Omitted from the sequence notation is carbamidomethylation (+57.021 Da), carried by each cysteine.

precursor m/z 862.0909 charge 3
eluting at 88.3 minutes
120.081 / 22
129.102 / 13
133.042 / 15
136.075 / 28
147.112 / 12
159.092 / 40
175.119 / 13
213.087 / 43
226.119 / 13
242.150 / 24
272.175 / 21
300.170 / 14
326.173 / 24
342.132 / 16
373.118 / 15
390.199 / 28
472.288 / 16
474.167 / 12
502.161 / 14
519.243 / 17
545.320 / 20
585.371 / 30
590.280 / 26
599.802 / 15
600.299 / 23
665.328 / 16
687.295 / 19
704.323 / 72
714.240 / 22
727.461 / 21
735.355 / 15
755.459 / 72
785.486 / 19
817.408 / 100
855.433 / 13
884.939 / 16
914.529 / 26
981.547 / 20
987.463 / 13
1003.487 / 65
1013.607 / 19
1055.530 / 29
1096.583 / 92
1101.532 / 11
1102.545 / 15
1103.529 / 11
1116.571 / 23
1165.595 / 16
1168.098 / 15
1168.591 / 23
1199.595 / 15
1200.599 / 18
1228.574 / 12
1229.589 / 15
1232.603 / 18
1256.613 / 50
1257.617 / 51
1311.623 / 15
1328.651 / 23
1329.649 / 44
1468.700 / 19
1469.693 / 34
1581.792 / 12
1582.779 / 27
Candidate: LQFRPLPEDCPDLWLNAENEK, 0.99
PTMs: only the fixed ones | Share of listed intensity explained: 65% | Bonds covered: 14 of 20 | Protein match: Bromodomain-containing protein (TGME49_263580, S8F505) | Precursor neutral mass: 2583.251 Da
Assignments: {"120.081": "F immonium", "129.102": "y1-H2O", "133.042": "C(cam) immonium", "147.112": "y1", "159.092": "W immonium", "213.087": "internal-PD", "242.150": "b2", "272.175": "internal-LW-CO", "300.170": "internal-LW", "326.173": "internal-PDL", "342.132": "internal-PED", "373.118": "internal-DCP", "390.199": "y3", "502.161": "internal-PEDC", "519.243": "y4", "545.320": "b4", "590.280": "y5", "687.295": "y6-NH3", "704.323": "y6", "714.240": "internal-PEDCPD", "727.461": "a6", "755.459": "b6", "817.408": "y7", "981.547": "b8", "1003.487": "y8", "1096.583": "b9", "1116.571": "y9", "1256.613": "b10", "1257.617": "b10 M+1", "1311.623": "y11-NH3", "1328.651": "y11", "1468.700": "b12", "1469.693": "b12 M+1"}

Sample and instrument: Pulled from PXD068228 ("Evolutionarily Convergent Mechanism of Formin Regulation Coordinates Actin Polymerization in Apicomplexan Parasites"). Source organism: Toxoplasma gondii ME49. Sample details: strain: ME49; extract: in-gel tryptic digest. Proteolysis was carried out with trypsin. Instrument of acquisition: Orbitrap Eclipse.